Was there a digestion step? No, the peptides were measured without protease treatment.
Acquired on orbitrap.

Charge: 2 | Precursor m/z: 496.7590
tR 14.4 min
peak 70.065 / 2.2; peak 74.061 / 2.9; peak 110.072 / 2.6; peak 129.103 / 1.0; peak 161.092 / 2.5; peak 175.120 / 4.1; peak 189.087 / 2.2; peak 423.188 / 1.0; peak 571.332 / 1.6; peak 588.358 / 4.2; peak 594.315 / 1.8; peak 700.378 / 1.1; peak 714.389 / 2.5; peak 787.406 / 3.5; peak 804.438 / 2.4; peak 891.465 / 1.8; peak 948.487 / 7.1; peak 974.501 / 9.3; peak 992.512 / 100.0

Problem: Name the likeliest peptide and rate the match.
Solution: TSSEGSRLR
Posterior probability: 95%
Other possibilities: none in contention

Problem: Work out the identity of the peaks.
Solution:
mz,ion
74.061,a(1)
161.092,a(2)
175.120,y(1)
189.087,b(2)
571.332,y(5)-NH3
588.358,y(5)
700.378,y(6)-NH3
787.406,y(7)-NH3
804.438,y(7)
891.465,y(8)
992.512,precursor

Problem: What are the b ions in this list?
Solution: b2.